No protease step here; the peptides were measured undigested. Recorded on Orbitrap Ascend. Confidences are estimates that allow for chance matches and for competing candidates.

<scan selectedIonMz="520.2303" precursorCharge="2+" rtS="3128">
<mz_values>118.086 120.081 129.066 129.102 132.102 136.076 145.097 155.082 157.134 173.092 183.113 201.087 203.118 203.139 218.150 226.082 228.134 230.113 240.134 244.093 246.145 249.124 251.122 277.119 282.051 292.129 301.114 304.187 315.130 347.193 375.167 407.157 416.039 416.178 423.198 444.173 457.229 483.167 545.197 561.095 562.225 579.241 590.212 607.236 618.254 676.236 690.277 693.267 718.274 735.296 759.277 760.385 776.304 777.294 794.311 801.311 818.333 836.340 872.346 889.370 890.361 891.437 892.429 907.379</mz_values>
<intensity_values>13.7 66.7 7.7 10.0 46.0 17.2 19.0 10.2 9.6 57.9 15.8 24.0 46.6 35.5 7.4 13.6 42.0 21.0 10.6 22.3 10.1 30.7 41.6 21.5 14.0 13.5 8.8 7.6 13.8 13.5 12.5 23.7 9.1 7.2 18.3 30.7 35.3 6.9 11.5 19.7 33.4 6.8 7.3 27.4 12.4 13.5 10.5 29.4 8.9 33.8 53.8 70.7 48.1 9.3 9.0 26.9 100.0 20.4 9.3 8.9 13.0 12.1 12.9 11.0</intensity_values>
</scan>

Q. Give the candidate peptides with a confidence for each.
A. FENGNMTQV
Conf.: near certain

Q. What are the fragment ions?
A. imm(F) at 120.081, b7-H2O at 776.304, y2-H2O at 228.134, b5 at 562.225, a2 at 249.124, b6 at 693.267, b2 at 277.119, y1 at 118.086, b6-NH3 at 676.236, y3 at 347.193, b5-NH3 at 545.197, y2 at 246.145, b7-NH3 at 777.294, b7 at 794.311, int ENG at 301.114

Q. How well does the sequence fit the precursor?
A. Error in ppm: +1.9 (calculated m/z 520.2293).

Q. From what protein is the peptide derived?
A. Calponin-3 (CNN3, Q15417), residues 110 to 118.

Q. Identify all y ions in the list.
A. y1, y2 and y3.

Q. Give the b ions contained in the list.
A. b2, b5, b6 and b7.